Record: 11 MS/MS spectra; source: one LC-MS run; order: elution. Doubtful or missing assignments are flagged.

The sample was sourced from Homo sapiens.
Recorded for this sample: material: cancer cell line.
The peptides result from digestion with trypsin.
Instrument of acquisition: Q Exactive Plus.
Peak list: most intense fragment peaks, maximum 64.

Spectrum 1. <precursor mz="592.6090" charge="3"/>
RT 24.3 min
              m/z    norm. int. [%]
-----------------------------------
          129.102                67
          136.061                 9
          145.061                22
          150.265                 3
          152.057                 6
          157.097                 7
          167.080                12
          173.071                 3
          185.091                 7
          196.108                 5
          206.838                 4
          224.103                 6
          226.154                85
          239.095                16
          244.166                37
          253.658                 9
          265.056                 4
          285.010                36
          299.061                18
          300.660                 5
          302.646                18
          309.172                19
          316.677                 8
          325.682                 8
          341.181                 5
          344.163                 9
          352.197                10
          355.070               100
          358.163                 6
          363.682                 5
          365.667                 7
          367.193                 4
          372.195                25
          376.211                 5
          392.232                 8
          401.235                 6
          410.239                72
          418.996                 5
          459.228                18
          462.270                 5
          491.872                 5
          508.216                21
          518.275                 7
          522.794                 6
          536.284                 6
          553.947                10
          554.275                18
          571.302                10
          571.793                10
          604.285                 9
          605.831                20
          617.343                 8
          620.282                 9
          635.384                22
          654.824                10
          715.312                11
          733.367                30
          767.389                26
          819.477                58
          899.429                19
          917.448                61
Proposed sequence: GSPKPS(ph)PQPSPKPS(ph)PK [98%]
Calculated monoisotopic mass: 1774.8056 Da | Error: -0.3 ppm | Order not shown by the fragments: G1-S2, P3-Q8, P9-S10, P11-K12, P13-S14, P15-K16
Assignments:
m/z 226.15: y2-H2O
m/z 410.24: y4-H3PO4
m/z 129.10: y1-H2O
m/z 917.45: y8
m/z 819.48: y8-H3PO4
m/z 244.17: y2
m/z 733.37: y6
m/z 767.39: y14-H3PO4++
m/z 635.38: y6-H3PO4
m/z 145.06: b2
m/z 508.22: y4
m/z 459.23: y8++
m/z 167.08: SP-H2O internal
m/z 654.82: y12-H3PO4++
m/z 352.20: b4-H2O
m/z 157.10: y3-H3PO4++
m/z 185.09: SP internal
m/z 536.28: b6-H3PO4
m/z 522.79: y10-H3PO4++
m/z 224.10: b3-H2O
m/z 265.06: PS(ph) internal

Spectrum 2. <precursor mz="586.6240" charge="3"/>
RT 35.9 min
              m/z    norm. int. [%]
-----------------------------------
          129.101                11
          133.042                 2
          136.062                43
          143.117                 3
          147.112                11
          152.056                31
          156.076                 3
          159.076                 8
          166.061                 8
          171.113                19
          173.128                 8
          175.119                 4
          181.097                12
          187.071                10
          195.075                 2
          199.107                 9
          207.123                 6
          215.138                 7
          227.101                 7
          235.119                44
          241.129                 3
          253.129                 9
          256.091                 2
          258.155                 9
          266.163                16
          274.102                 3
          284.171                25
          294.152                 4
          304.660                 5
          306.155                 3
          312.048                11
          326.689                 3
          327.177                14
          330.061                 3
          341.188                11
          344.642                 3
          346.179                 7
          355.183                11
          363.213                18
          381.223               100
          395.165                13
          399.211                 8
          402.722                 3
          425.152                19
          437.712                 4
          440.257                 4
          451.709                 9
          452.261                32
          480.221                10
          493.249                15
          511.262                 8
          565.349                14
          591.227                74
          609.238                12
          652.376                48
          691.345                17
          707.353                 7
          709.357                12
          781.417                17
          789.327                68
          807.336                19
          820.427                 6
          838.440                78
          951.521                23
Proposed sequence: TRS(ph)PSPTLGESLAPHK [98%]
Calculated monoisotopic mass: 1756.8509 Da | Error: -0.4 ppm | Order not shown by the fragments: T1-R2, P4-S5, P6-T7
Assignments:
m/z 381.22: y3
m/z 838.44: y8
m/z 591.23: b5-H2O
m/z 789.33: b7-H2O
m/z 652.38: y6
m/z 235.12: PH internal
m/z 452.26: y4
m/z 284.17: y2
m/z 951.52: y9
m/z 807.34: b7
m/z 171.11: LG internal
m/z 425.15: b3
m/z 363.21: y3-H2O
m/z 781.42: y7
m/z 565.35: y5
m/z 327.18: b3-H3PO4
m/z 395.17: b7-H2O++
m/z 709.36: b7-H3PO4
m/z 609.24: b5
m/z 181.10: PT-H2O internal
m/z 355.18: b7-H3PO4++
m/z 129.10: y1-H2O
m/z 147.11: y1
m/z 480.22: b9-H2O++
m/z 187.07: GE internal
m/z 199.11: PT internal
m/z 258.16: b2
m/z 451.71: b8-H2O++
m/z 511.26: b5-H3PO4
m/z 159.08: GE-CO internal
m/z 215.14: TL internal
m/z 207.12: PH-CO internal
m/z 820.43: y8-H2O
m/z 304.66: b6-H3PO4++
m/z 344.64: b6-H2O++
m/z 241.13: b2-NH3
m/z 274.10: GES internal
m/z 326.69: y6++
m/z 143.12: LG-CO internal
m/z 306.16: APH internal
m/z 256.09: GES-H2O internal

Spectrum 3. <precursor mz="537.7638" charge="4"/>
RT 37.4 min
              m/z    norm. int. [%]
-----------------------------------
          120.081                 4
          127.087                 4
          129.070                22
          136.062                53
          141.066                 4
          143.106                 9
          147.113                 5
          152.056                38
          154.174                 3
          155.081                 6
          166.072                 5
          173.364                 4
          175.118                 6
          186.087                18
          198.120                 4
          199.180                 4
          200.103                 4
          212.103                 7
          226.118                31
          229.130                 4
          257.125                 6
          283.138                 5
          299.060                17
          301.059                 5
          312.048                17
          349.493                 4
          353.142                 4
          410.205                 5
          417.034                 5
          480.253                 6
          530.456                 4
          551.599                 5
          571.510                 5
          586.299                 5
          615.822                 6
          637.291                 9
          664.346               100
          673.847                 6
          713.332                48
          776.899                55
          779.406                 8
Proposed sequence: GAGAAGLPQPPRES(ph)PQLHER [90%]
Calculated monoisotopic mass: 2147.0273 Da | Error: -0.6 ppm | Order not shown by the fragments: G1-G3, A5-Q9, P10-S14, P15-E19
Assignments:
m/z 664.35: y5-H2O
m/z 776.90: y13-H3PO4++
m/z 713.33: y11++
m/z 226.12: PQ internal
m/z 186.09: b3
m/z 779.41: y6
m/z 257.13: b4
m/z 615.82: y10-H3PO4++
m/z 175.12: y1
m/z 480.25: b7-H2O
m/z 229.13: a4
m/z 200.10: AGA internal

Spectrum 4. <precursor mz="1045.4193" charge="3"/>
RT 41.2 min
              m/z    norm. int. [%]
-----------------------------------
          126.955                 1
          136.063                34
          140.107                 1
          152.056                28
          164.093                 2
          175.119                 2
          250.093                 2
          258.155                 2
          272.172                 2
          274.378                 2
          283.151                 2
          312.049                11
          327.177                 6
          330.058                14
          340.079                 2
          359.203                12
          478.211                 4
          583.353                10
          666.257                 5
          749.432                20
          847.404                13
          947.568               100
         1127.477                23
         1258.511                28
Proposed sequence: RTS(ph)PSDGAMANYESTEVMGDGESAHDSPR [75%]; alternatively RTSPSDGAMANY(ph)ESTEVMGDGESAHDSPR [5%]
Assignments (first sequence):
m/z 1258.51: y12
m/z 1127.48: y11
m/z 359.20: y3
m/z 327.18: b3-H3PO4
m/z 666.26: b12++
m/z 478.21: y9++
m/z 272.17: y2
m/z 175.12: y1
m/z 258.16: b2
m/z 164.09: b3-H3PO4++

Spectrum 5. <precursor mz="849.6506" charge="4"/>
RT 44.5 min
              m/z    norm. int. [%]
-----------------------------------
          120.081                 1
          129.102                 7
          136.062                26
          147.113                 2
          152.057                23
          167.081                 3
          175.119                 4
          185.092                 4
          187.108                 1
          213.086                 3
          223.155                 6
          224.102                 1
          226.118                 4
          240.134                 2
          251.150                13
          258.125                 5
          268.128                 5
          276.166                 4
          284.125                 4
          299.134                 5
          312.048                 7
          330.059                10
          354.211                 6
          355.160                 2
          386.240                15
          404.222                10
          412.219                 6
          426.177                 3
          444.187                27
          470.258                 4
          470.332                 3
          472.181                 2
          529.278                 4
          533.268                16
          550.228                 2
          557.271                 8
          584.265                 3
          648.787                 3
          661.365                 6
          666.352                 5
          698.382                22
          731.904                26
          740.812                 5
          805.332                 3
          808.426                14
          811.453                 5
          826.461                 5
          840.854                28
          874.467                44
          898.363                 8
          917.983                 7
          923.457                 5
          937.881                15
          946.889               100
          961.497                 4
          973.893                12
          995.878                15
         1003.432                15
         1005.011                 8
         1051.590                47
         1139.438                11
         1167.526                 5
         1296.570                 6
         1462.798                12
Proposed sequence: ATS(ph)PLC(cam)TSTASMVSSSPSTPSNIPQKPSQPAAK [50%]; alternatively ATSPLC(cam)TS(ph)TASMVSSSPSTPSNIPQKPSQPAAK [10%]; alternatively ATSPLC(cam)T(ph)STASMVSSSPSTPSNIPQKPSQPAAK [10%]; alternatively AT(ph)SPLC(cam)TSTASMVSSSPSTPSNIPQKPSQPAAK [5%]
Assignments (first sequence):
m/z 1051.59: y10
m/z 874.47: y17++
m/z 731.90: y14++
m/z 698.38: y7
m/z 386.24: y4
m/z 1462.80: y14
m/z 1139.44: b11-H2O
m/z 1005.01: y20++
m/z 129.10: y1-H2O
m/z 917.98: y18++
m/z 412.22: PSNI internal
m/z 354.21: PQK internal
m/z 299.13: PSN internal
m/z 666.35: PQKPSQ internal
m/z 276.17: y8+++
m/z 961.50: y19++
m/z 584.27: PSTPSN internal
m/z 240.13: PAA internal
m/z 550.23: b5
m/z 147.11: y1

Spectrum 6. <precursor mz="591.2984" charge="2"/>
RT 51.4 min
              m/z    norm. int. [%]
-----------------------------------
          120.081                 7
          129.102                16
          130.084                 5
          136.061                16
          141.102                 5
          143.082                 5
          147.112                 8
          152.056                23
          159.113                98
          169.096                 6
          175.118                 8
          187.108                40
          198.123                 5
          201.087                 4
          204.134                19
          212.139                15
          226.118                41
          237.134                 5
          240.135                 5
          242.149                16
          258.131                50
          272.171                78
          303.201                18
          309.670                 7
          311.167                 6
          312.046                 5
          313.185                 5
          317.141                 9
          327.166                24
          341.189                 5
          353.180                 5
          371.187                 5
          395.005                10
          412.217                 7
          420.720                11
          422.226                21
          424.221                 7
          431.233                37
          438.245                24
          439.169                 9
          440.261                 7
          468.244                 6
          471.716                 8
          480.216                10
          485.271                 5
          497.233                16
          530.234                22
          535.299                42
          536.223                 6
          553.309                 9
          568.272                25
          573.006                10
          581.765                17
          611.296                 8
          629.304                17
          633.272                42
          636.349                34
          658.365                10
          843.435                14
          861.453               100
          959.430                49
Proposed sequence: APGTFHMVHGK [99%]
Calculated monoisotopic mass: 1180.5811 Da | Error: +0.9 ppm | Order not shown by the fragments: A1-P2, F5-H6
Assignments:
m/z 226.12: b3
m/z 187.11: y2-NH3
m/z 327.17: b4
m/z 204.13: y2
m/z 129.10: y1-H2O
m/z 147.11: y1
m/z 611.30: b6
m/z 120.08: immonium F
m/z 440.26: y4
m/z 169.10: b2
m/z 198.12: a3
m/z 130.08: y1-NH3
m/z 341.19: y3
m/z 141.10: a2

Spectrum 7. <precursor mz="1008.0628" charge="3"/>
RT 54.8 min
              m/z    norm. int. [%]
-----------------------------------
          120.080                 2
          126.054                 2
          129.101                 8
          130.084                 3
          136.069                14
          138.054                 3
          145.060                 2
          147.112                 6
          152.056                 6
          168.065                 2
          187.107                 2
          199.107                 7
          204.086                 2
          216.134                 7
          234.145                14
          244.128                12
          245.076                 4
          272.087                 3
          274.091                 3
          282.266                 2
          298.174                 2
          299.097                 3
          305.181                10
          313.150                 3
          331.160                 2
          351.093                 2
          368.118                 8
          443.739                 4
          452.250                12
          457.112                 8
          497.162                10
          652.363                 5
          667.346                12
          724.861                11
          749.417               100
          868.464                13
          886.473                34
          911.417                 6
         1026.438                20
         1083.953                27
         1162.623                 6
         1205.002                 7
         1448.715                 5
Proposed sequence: SGVSS(ph)DNEDDDDEEDGNYLHPSLFASK [90%]; alternatively SGVS(ph)SDNEDDDDEEDGNYLHPSLFASK [10%]
Calculated monoisotopic mass: 3021.1673 Da | Error: -0.2 ppm | Order not shown by the fragments: S1-G2, S5-E8, D12-E14, G16-N17, Y18-L19, S22-L23
Assignments (first sequence):
m/z 749.42: y7
m/z 886.47: y8
m/z 1083.95: y19++
m/z 1026.44: y18++
m/z 234.15: y2
m/z 868.46: y8-H2O
m/z 244.13: b3
m/z 667.35: y12++
m/z 452.25: y4
m/z 724.86: y13++
m/z 305.18: y3
m/z 129.10: y1-H2O
m/z 216.13: a3
m/z 147.11: y1
m/z 1162.62: y10
m/z 911.42: y16++
m/z 652.36: y6
m/z 1448.72: y13
m/z 443.74: y8++
m/z 245.08: ED internal
m/z 313.15: b4-H2O
m/z 130.08: y1-NH3
m/z 120.08: immonium F
m/z 331.16: b4
m/z 187.11: VS internal
m/z 145.06: b2
m/z 298.17: PSL internal

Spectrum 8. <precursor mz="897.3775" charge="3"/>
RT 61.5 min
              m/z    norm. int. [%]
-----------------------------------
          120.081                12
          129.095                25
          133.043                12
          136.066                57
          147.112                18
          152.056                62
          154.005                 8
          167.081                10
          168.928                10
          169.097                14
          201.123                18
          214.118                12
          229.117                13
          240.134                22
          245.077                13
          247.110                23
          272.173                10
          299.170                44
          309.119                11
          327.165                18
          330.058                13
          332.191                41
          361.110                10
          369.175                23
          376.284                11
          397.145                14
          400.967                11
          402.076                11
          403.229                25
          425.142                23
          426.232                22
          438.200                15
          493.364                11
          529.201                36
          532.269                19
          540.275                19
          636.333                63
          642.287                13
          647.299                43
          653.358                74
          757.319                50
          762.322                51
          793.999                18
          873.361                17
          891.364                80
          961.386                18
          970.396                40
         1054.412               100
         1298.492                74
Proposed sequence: S(ph)TGVVNIPAAEC(cam)LDEYEDDEAGQK [50%]; alternatively ST(ph)GVVNIPAAEC(cam)LDEYEDDEAGQK [50%]
Assignments (first sequence):
m/z 1054.41: y9
m/z 891.36: y8
m/z 1298.49: y11
m/z 653.36: b7-H3PO4
m/z 762.32: y7
m/z 647.30: y6
m/z 332.19: y3
m/z 970.40: y17++
m/z 529.20: PAAEC(cam) internal
m/z 403.23: y4
m/z 425.14: b4
m/z 369.18: PAAE internal
m/z 426.23: b5-H3PO4
m/z 240.13: PAA internal
m/z 532.27: y5
m/z 540.28: b6-H3PO4
m/z 327.17: b4-H3PO4
m/z 961.39: y17-H2O++
m/z 201.12: LD-CO internal
m/z 147.11: y1
m/z 873.36: y8-H2O
m/z 397.15: a4
m/z 169.10: PA internal
m/z 642.29: PAAEC(cam)L internal
m/z 229.12: LD internal
m/z 245.08: DE internal
m/z 214.12: VN internal
m/z 133.04: immonium C(cam)

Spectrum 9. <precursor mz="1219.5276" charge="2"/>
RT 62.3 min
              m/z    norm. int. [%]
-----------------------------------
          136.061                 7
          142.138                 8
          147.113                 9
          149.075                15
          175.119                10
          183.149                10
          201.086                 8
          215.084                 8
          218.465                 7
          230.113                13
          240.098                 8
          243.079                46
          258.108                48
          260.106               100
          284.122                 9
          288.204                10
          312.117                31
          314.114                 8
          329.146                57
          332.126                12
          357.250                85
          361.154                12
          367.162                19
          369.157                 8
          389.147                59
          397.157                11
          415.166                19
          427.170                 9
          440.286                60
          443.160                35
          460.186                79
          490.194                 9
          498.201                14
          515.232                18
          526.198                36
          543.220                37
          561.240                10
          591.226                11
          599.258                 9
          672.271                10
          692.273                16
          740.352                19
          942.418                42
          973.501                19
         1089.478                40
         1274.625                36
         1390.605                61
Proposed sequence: MQEAMTQEVSDVFSDTTT(ph)PIK [95%]
Calculated monoisotopic mass: 2437.0430 Da | Error: -1.0 ppm | Order not shown by the fragments: M1-Q2, Q7-V9, S10-V12, S14-D15, T16-T18, P19-I20
Assignments:
m/z 260.11: b2
m/z 357.25: y3
m/z 460.19: b4
m/z 1390.61: y12
m/z 440.29: y4-H3PO4
m/z 389.15: b3
m/z 329.15: QEA internal
m/z 258.11: QE internal
m/z 243.08: b2-NH3
m/z 942.42: y8
m/z 1089.48: y9
m/z 443.16: b4-NH3
m/z 740.35: y6
m/z 692.27: b6
m/z 230.11: TQ internal
m/z 332.13: EAM internal
m/z 361.15: a3
m/z 591.23: b5
m/z 147.11: y1
m/z 490.19: MTQE internal
m/z 240.10: QE-H2O internal
m/z 201.09: EA internal
m/z 314.11: EAM-H2O internal

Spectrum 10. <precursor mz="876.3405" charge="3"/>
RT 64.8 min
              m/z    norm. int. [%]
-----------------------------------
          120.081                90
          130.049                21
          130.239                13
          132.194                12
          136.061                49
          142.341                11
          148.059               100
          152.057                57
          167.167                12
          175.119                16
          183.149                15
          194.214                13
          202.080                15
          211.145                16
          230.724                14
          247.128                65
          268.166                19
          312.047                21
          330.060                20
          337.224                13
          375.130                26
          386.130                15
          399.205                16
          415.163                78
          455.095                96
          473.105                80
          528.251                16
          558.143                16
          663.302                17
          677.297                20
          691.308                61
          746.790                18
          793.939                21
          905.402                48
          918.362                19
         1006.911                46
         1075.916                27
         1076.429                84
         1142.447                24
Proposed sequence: LPGMEYVDGDFQC(cam)HTFDS(ph)SNVE [40%]; alternatively LPGMEYVDGDFQC(cam)HTFDSS(ph)NVE [30%]; alternatively LPGMEYVDGDFQC(cam)HT(ph)FDSSNVE [15%]
Assignments (first sequence):
m/z 148.06: y1
m/z 120.08: immonium F
m/z 415.16: PGME internal
m/z 247.13: y2
m/z 691.31: b6
m/z 905.40: b8
m/z 1006.91: b17++
m/z 130.05: y1-H2O
m/z 677.30: PGMEYV internal
m/z 268.17: b3
m/z 211.15: b2
m/z 528.25: b5
m/z 399.21: b4
m/z 183.15: a2

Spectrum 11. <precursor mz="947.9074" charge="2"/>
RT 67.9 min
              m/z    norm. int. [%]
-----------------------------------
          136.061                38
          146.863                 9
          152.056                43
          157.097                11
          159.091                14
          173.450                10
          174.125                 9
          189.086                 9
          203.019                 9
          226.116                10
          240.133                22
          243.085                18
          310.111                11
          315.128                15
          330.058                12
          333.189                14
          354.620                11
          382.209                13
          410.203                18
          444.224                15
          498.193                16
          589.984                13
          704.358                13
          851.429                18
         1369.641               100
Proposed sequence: TSS(ph)GLGGSTTDFLEEWK [75%]; alternatively TS(ph)SGLGGSTTDFLEEWK [5%]
Assignments (first sequence):
m/z 1369.64: y12
m/z 851.43: y6
m/z 444.22: y3-H2O
m/z 315.13: b4-H3PO4
m/z 159.09: immonium W
m/z 333.19: y2
m/z 704.36: y5
m/z 189.09: b2